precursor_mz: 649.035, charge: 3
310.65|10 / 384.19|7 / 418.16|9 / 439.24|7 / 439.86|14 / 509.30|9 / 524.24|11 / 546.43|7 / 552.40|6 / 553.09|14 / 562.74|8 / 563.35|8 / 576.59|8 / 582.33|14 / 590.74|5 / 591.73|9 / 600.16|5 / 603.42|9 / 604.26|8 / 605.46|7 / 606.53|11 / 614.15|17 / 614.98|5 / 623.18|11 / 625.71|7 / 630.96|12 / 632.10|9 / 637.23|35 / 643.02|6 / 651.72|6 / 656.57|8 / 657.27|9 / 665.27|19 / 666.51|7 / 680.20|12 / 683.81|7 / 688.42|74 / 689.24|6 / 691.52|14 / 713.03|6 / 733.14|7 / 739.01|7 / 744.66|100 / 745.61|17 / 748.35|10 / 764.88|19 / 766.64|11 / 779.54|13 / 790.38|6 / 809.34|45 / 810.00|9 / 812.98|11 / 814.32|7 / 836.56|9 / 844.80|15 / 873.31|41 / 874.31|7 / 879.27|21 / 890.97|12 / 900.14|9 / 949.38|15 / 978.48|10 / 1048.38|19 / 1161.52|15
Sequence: QAGAEIAGVGIVIEKSFQK
Confidence in the match: 99%
Modifications: none
Molecular formula: C87H145N23O27
Calculated monoisotopic mass: 1944.0680 Da
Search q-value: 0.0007
Observed mass: 1944.083 Da
Stretches of unproven order: G3-A4, A7-G10, S16-K19
Explained peaks:
- 439.24: b(5)-H2O+
- 509.30: y(4)+
- 546.43: y(9)++
- 552.40: b(6)-H2O+
- 606.53: y(18)+++
- 637.23: y(5)+
- 688.42: y(13)++
- 744.66: y(14)++
- 748.35: y(6)-H2O+
- 766.64: y(6)+
- 809.34: y(15)++
- 873.31: y(17)++
- 879.27: y(7)+
- 890.97: b(18)-H2O++
- 900.14: b(18)++ or y(18)-H2O++
- 978.48: y(8)+

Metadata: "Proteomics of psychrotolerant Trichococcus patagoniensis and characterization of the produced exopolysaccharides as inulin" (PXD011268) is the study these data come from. Derived from Trichococcus patagoniensis. Sample conditions: strain: DSM 18806T; material: cells; treatment: growth at 0 °C; extract: French press lysate, in-gel tryptic digest; fraction: gel slice d. Proteolysis: trypsin. MS/MS on LTQ Orbitrap, fragmentation by CID. Expect fragment mass errors of up to 0.5 m/z.